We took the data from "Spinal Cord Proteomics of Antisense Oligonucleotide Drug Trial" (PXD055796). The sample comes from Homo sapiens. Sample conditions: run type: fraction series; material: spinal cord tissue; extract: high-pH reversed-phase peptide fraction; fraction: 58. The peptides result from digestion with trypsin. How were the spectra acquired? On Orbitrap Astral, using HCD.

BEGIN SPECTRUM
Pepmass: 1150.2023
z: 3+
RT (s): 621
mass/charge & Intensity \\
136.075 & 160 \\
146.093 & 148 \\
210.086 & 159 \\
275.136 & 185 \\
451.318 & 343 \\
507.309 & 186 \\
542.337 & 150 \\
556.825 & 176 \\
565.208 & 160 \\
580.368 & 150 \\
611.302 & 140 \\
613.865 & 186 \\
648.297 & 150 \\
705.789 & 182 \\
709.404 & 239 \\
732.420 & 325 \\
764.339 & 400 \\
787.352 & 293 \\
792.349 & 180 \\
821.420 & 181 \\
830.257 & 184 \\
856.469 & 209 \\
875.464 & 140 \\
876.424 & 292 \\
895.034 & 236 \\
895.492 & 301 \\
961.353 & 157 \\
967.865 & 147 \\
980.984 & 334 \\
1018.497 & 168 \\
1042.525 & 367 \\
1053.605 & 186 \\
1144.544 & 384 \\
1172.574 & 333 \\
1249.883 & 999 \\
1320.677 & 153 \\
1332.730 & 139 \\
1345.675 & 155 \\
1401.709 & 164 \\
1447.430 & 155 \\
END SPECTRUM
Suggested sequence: [TMTpro]-TTPQYM[Oxidation]ENMEQVFEQC[Carbamidomethyl]QQFEEK[TMTpro]
P(correct): 0.85
Also possible: something else, probability 0.15
Mods: a TMTpro tag on the N-terminus, oxidation on M6, carbamidomethylation on C16 and a TMTpro tag on K22; Molecular formula: C136[13C]14H228N32[15N]4O50S3; Error: -2.0 ppm; Backbone bonds with an ion: 8 of 21; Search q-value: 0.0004; Protein: Protein kinase C and casein kinase substrate in neurons protein 1 (PACSIN1, Q9BY11); Residues: 219-240; Taxon: Homo sapiens; Neutral mass: 3447.585 Da; Order not fixed by the main ion series: T1-T2, P3-Q4, E7-Q18
Peak assignments: y1 (451.318) | y2 (580.368) | y3 (709.404) | y4 (856.469) | b2 (507.309) | b4 (732.420) | b5 (895.492) | b6 (1042.525) | precursor-NH3^3 (1144.544) | internal FEQC[Carbamidomethyl] (565.208) | Y immonium (136.075)